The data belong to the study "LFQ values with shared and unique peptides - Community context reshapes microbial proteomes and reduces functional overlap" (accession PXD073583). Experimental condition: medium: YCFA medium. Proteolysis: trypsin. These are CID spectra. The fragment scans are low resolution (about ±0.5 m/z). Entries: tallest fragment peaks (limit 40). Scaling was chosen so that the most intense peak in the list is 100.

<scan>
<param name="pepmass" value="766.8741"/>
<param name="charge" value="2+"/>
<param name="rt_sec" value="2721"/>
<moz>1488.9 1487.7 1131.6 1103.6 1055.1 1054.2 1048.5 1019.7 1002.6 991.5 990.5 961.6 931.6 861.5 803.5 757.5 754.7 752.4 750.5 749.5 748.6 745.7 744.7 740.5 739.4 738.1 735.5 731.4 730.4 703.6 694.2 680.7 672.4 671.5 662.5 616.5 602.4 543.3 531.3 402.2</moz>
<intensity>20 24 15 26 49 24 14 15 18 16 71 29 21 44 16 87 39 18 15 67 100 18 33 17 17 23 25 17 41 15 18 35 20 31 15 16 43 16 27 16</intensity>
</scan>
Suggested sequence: TAEQLEMQAENLR (99%)
Monoisotopic mass: 1531.7301 Da; Cleavages seen: 9 of 12; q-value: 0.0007; Observed mass: 1531.734 Da; Order not shown by the fragments: T1-A2, N11-R13
Fragment assignments:
757.5  precursor-H2O++
990.5  y8
861.5  y7
602.4  y5
730.4  y6
680.7  y11++
531.3  y4
1103.6  y9
931.6  b8
1002.6  b9
731.4  y6 isotope
543.3  b5
402.2  y3 or a4
991.5  y8 isotope
803.5  b7
616.5  y10++
1131.6  b10